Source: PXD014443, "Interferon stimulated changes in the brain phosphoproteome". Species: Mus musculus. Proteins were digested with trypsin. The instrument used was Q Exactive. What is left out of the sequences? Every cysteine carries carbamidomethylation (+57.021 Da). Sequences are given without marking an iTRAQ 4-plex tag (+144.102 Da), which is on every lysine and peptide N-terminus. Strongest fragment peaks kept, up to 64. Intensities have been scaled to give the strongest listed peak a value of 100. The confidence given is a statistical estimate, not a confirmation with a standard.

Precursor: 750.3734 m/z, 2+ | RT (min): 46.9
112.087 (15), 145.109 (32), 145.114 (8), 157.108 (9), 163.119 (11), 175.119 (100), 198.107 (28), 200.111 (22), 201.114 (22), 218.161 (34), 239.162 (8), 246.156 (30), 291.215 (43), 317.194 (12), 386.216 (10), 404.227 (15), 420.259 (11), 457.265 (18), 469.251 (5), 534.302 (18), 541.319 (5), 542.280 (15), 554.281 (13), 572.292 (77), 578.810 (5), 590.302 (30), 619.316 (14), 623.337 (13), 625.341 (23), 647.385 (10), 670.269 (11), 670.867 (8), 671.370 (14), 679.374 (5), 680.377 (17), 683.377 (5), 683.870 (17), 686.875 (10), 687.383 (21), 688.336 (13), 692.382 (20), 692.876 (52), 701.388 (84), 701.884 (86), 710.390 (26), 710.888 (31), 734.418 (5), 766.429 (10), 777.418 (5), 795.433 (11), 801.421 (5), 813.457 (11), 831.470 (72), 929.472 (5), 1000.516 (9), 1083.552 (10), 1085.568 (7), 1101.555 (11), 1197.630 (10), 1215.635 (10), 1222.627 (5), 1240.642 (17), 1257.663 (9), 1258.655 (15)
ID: TASTNS(+79.97)IAQARR
How sure: 0.95
Elemental formula: C54[13C]3H103N21[15N]O23P
Calculated mass: 1498.7375 Da
Error: -3.5 ppm
Bonds covered: 5 of 11
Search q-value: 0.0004
Taxon: Mus musculus
Fragment ions: {"y1": 175.119, "precursor-H3PO4^2+i": 701.884, "precursor-H3PO4^2": 701.388, "a1": 218.161, "whole tag": 145.109, "b1": 246.156, "b3": 404.227, "imm R-NH3": 112.087, "b5": 619.316, "b6-H3PO4": 688.336, "b2": 317.194, "b3-H2O": 386.216, "b9-H3PO4": 1000.516, "y1-H2O": 157.108, "y11-H3PO4^2": 578.810, "b7-H3PO4": 801.421}